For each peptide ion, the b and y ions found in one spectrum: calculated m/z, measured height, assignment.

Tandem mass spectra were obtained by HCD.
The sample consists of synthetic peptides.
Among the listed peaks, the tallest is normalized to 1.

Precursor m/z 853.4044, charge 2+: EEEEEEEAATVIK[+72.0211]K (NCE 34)
147.113 0.18 "y1"
259.092 1.00 "b2"
388.135 0.48 "b3"
517.178 0.14 "b4"
646.220 0.12 "b5"
775.263 0.07 "b6"

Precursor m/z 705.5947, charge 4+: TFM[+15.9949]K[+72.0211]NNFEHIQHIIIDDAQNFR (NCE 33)
175.119 0.33 "y1"
249.123 0.17 "b2"
322.187 0.07 "y2"
396.159 0.05 "b3"
436.230 0.17 "y3"
528.283 0.04 "y13^3"
539.249 0.06 "b12^3"
564.289 0.18 "y4"
576.944 0.04 "b13^3"
596.275 0.04 "b4"
635.326 0.45 "y5"
675.811 0.04 "b10^2"
739.840 0.06 "b11^2"
750.353 0.39 "y6"
795.383 0.06 "b19^3"
808.370 0.34 "b12^2"
833.397 0.08 "b20^3"
857.752 0.06 "y20^3"
860.450 0.05 "y14^2"
865.380 0.84 "y7"
921.454 0.16 "b14^2"
978.464 1.00 "y8"
1091.548 0.64 "y9"
1112.548 0.13 "y18^2"
1204.632 0.19 "y10"
1341.691 0.04 "y11"
1350.615 0.04 "b10"
1478.673 0.09 "b11"

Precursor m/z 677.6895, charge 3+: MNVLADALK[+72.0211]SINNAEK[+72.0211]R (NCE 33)
175.119 0.34 "y1"
246.091 0.64 "b2"
288.161 0.05 "y4^2"
345.159 0.35 "b3"
345.182 0.02 "y5^2"
375.235 0.25 "y2"
458.243 0.04 "b4"
504.278 0.18 "y3"
529.280 0.06 "b5"
575.315 0.21 "y4"
602.320 0.02 "y9^2"
644.307 0.06 "b6"
689.358 0.30 "y5"
715.344 0.15 "b7"
803.401 1.00 "y6"
828.428 0.09 "b8"
916.485 0.34 "y7"
1003.517 0.83 "y8"
1028.544 0.04 "b9"
1203.633 0.25 "y9"
1316.717 0.04 "y10"
1502.781 0.02 "y12"

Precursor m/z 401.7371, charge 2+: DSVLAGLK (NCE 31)
147.113 0.31 "y1"
203.066 0.31 "b2"
260.197 0.10 "y2"
300.708 0.04 "y6^2"
302.135 0.08 "b3"
317.218 0.26 "y3"
388.255 0.52 "y4"
415.219 0.02 "b4"
501.340 1.00 "y5"
600.408 0.57 "y6"
687.440 0.05 "y7"

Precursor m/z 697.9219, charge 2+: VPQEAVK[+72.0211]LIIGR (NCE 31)
175.119 0.27 "y1"
197.128 0.27 "b2"
232.140 0.32 "y2"
325.187 0.06 "b3"
345.224 0.22 "y3"
412.729 0.02 "b7^2"
435.792 0.02 "y7^2"
454.230 0.09 "b4"
458.309 0.23 "y4"
525.267 0.20 "b5"
571.393 0.31 "y5"
599.861 0.05 "y10^2"
624.335 0.08 "b6"
648.388 1.00 "y11^2"
771.509 0.36 "y6"
824.451 0.04 "b7"
870.577 0.22 "y7"
937.535 0.03 "b8"
941.614 0.44 "y8"
1050.619 0.02 "b9"
1070.657 0.52 "y9"
1198.715 0.32 "y10"
1295.768 0.07 "y11"

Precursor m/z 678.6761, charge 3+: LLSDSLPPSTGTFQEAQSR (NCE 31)
175.119 1.00 "y1"
227.175 0.08 "b2"
262.151 0.04 "y2"
314.207 0.04 "b3"
390.210 0.03 "y3"
433.212 0.05 "y7^2"
461.247 0.11 "y4"
512.246 0.01 "y9^2"
516.266 0.07 "b5"
562.770 0.02 "y10^2"
590.289 0.16 "y5"
629.350 0.05 "b6"
654.813 0.07 "y12^2"
703.339 0.44 "y13^2"
718.348 0.09 "y6"
865.416 0.11 "y7"
966.464 0.04 "y8"
1011.536 0.01 "b10"
1023.485 0.04 "y9"
1211.565 0.01 "y11"
1308.618 0.04 "y12"
1405.671 0.03 "y13"

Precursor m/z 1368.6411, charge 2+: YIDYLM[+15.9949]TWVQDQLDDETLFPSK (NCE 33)
147.113 0.24 "y1"
234.145 0.24 "y2"
277.155 0.27 "b2"
331.198 1.00 "y3"
392.182 0.86 "b3"
478.266 0.36 "y4"
555.245 0.15 "b4"
591.350 0.09 "y5"
692.398 0.11 "y6"
936.467 0.16 "y8"
1051.494 0.10 "y9"
1407.664 0.08 "y12"

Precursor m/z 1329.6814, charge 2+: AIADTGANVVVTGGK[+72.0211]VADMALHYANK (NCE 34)
147.113 0.26 "y1"
332.193 0.35 "y3"
495.256 0.66 "y4"
529.262 0.30 "b6"
600.299 0.33 "b7"
632.315 1.00 "y5"
813.410 0.84 "b9"
947.477 0.58 "y8"
1647.816 0.50 "y15"
1845.953 0.33 "y17"